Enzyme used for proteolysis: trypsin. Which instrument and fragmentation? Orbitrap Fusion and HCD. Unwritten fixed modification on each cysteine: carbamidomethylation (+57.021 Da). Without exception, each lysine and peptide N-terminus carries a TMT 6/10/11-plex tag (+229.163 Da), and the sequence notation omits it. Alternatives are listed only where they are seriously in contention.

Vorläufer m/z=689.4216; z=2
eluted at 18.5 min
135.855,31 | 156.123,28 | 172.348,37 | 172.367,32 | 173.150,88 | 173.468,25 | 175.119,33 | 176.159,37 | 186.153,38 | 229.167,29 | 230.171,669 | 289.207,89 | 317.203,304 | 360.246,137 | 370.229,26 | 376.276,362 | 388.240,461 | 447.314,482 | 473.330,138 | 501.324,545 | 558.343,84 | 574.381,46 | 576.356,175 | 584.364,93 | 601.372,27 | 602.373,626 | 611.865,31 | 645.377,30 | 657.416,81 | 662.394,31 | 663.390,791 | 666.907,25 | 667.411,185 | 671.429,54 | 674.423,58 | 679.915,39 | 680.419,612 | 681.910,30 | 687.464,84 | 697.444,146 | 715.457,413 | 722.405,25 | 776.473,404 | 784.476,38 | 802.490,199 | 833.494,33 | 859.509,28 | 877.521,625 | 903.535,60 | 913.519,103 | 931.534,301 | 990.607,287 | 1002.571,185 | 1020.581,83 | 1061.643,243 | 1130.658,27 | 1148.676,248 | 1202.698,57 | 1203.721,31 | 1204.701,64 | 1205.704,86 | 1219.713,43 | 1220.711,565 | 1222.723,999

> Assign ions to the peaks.
y1 = 376.276, y2 = 447.314, y3 = 576.356, y4 = 663.390, y5 = 776.473, y6 = 877.521, y7 = 990.607, y8 = 1061.643, b1 = 317.203, b2 = 388.240, b3 = 501.324, b4 = 602.373, b5 = 715.457, b6 = 802.490, b7 = 931.534, b8 = 1002.571, y3-H2O = 558.343, y4-H2O = 645.377, y6-H2O = 859.509, b2-H2O = 370.229, b4-H2O = 584.364, b5-H2O = 697.444, b6-H2O = 784.476, b7-H2O = 913.519, a1 = 289.207, a2 = 360.246, a3 = 473.330, a4 = 574.381, a5 = 687.464, a7 = 903.535, precursor-H2O 2+ = 680.419, intact tag = 230.171

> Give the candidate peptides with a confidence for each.
SALTISEAK
Confidence: almost certain, 99%
Other candidates: none

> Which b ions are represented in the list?
b1, b2, b3, b4, b5, b6, b7 and b8.

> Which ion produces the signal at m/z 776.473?
The ion observed at m/z 776.473 is y5. It represents the last 5 residues (ISEAK), charge 1+.